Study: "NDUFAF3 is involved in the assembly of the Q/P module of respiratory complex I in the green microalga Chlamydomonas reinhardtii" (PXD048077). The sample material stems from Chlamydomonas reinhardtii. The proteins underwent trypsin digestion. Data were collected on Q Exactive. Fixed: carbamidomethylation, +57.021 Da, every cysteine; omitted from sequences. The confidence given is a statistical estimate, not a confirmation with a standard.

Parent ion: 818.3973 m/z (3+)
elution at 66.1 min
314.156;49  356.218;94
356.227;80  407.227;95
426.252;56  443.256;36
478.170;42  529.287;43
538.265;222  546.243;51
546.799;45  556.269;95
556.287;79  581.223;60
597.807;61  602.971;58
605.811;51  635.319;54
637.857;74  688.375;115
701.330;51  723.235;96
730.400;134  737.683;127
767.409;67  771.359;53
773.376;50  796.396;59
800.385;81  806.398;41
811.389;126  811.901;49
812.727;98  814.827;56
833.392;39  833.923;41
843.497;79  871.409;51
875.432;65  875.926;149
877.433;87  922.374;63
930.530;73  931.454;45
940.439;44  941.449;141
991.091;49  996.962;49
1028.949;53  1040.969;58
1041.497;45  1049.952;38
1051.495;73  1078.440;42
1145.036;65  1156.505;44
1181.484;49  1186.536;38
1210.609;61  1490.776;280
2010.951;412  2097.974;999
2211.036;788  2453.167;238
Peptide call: ELLSMEEMN[Deamidated]TKDTSLDQLLNK 0.99
PTMs: deamidation on N9 | Molecular formula: C102H173N25O40S2 | Calculated mass: 2452.1713 Da | Share of listed intensity explained: 59% | Species: Chlamydomonas reinhardtii | Neutral mass: 2452.170 Da | Order not shown by the fragments: E1-L2, E7-M8, K11-T13, D16-K21
Peak annotations:
2097.97 y18
2211.04 y19
2010.95 y17
1490.78 y13
2453.17 precursor
875.93 y15++
730.40 y6
688.38 y12++
812.73 precursor-NH3+++
356.22 b3
356.23 y3-H2O
556.29 b5-H2O
843.50 y7
637.86 y11++
930.53 y8
1145.04 b20-H2O++
1040.97 y18-NH3++
996.96 y17-H2O++
931.45 y16-H2O++
940.44 y16++
1078.44 b9
443.26 b4